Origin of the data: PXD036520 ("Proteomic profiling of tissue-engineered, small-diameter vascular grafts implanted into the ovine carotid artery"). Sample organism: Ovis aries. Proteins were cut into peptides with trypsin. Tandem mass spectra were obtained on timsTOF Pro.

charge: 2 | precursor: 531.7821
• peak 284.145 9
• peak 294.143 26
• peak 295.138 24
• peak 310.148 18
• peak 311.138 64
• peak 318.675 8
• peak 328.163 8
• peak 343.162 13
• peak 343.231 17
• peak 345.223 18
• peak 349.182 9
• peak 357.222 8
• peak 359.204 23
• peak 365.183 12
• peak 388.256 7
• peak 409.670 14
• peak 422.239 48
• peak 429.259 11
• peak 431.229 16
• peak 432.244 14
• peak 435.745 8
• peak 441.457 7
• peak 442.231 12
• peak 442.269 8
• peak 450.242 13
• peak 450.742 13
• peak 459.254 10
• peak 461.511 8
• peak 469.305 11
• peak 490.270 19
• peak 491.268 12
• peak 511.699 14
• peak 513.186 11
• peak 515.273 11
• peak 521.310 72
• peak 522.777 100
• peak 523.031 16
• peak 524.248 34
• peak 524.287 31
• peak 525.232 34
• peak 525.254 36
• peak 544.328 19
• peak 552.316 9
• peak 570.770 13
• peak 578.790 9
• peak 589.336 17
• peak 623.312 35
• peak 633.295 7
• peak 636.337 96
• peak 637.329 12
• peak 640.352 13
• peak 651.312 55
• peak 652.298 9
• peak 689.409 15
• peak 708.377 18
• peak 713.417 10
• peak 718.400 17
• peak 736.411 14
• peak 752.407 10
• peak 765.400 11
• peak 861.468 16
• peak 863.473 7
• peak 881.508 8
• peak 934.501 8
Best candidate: QAQVDVKFQ [confident, 99%]
Chemical formula: C47H75N13O15; Monoisotopic mass: 1061.5506 Da; Intensity explained: 52%; Cleavages seen: 7 of 8; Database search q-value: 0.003; Protein match: Succinate-CoA ligase ADP-forming subunit beta (SUCLA2, A0AC11DKJ9); Position in protein: 458-466; Protein's organism: Ovis aries; Measured neutral mass: 1061.550 Da; Termini: one end was not made by the enzyme; Order taken from the database: F8-Q9
Explained peaks:
precursor-H2O 2+ 522.777
y5 636.337
y4 521.310
b3-NH3 311.138
y3 422.239
b6-H2O 623.312
b5-H2O 524.248
b5-NH3 525.232
y2 294.143
y6-H2O 2+ 359.204
int(DVKF) 490.270
b3-H2O 310.148
b8-NH3 2+ isotope 450.742
b8-NH3 2+ 450.242
int(QVD) 343.162
int(QVDV) 442.231
b7-NH3 752.407
y5 2+ 318.675
y8 934.501
int(VDVK) 442.269
b3 328.163
y7 863.473